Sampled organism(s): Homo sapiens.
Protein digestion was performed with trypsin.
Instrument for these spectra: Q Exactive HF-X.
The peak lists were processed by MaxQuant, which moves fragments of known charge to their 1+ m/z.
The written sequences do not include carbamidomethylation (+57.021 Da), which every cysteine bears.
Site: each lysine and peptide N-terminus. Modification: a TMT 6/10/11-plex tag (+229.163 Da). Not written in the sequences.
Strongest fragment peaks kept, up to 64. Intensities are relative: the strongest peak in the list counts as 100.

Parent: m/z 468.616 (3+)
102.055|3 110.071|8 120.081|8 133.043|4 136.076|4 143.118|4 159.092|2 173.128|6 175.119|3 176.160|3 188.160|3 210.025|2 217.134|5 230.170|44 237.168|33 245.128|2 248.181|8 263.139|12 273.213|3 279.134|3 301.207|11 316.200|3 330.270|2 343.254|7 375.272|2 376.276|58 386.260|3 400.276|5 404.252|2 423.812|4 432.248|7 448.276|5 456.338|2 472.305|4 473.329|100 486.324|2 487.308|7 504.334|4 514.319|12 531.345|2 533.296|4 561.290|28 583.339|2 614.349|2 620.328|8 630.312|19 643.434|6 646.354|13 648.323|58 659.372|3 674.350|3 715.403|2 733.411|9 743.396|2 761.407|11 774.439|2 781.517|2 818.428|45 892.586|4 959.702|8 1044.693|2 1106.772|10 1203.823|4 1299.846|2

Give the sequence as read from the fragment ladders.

Precursor neutral mass is 1402.826 Da (m/z 468.616, charge state 3+).

y series, C-terminal end first, starting from the mass of water plus a proton (19.018):
y1 376.276: +357.258 = K(+229.16)
y2 473.329: +97.053 = P
y4 643.434: +170.105 = a gap that may be A + V, or G + L/I (this step gives no order)
The gap from the last y ion to the whole peptide (MH+) is 760.40, which corresponds to unidentified residues

Start at 1.007 (a proton) and follow the b series from the N-terminus:
b1 301.207: +300.200 = A with the terminal +229.16
b2 432.248: +131.041 = M
b3 561.290: +129.042 = E
b4 648.323: +87.033 = S
b5 761.407: +113.084 = L/I
b6 818.428: +57.021 = G
Gap between the last b ion and the whole peptide (MH+, less water): 567.39 = unidentified residues

The complement of y 473.329 lies 113.08 from b 818.428: L/I

Peptide: AMESIGLPK | calculated mass: 1402.826 Da. Caveat: nothing in these steps tells L from I.

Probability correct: 99%
Interpreted peaks:
| m/z | ion |
|---|---|
| 376.276 | y1 |
| 473.329 | y2 |
| 237.168 | y2^2 |
| 643.434 | y4 |
| 301.207 | b1 |
| 432.248 | b2 |
| 561.290 | b3 |
| 648.323 | b4 |
| 761.407 | b5 |
| 818.428 | b6 |
| 630.312 | b4-H2O |
| 743.396 | b5-H2O |
| 273.213 | a1 |
| 404.252 | a2 |
| 533.296 | a3 |
| 620.328 | a4 |
| 733.411 | a5 |
| 102.055 | immonium E |
| 230.170 | whole tag |